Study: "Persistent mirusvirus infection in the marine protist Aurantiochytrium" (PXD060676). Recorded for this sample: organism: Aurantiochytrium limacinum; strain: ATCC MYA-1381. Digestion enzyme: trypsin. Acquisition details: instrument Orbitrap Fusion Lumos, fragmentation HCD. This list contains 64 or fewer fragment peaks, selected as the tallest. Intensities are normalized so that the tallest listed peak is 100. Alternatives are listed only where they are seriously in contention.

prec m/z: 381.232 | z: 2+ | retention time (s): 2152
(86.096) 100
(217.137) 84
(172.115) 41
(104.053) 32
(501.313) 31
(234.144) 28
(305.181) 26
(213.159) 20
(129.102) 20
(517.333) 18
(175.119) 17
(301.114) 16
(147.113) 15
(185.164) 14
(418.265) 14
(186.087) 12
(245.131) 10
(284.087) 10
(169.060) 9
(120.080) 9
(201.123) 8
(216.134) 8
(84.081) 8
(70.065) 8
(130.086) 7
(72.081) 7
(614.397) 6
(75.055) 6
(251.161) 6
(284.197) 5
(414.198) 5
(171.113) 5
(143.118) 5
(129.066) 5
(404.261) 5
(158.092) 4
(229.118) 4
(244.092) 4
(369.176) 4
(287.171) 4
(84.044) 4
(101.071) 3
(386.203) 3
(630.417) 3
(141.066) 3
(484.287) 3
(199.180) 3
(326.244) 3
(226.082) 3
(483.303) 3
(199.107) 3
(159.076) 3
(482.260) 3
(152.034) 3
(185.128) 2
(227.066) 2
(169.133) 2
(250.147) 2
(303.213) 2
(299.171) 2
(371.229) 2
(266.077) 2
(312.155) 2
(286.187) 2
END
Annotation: {"72.081": "V immonium", "84.081": "K-NH3 immonium", "86.096": "L/I immonium", "104.053": "M immonium", "129.102": "y1-H2O+", "130.086": "y1-NH3+", "141.066": "internal AS-H2O", "147.113": "y1+", "159.076": "internal AS", "185.128": "internal LA", "185.164": "internal IV-CO", "201.123": "y4-NH3++", "213.159": "internal IV", "216.134": "y2-H2O+", "217.137": "a2+", "234.144": "y2+", "245.131": "b2+", "284.197": "internal VLA", "287.171": "y3-H2O+", "305.181": "y3+", "326.244": "internal IVL", "371.229": "internal VLAS", "418.265": "y4+", "517.333": "y5+", "630.417": "y6+"}
Possible identities:
#1 MIVLASK	98%
PTMs: none; Elemental formula: C34H64N8O9S; Explained intensity: 63%; Backbone bonds with an ion: 6 of 6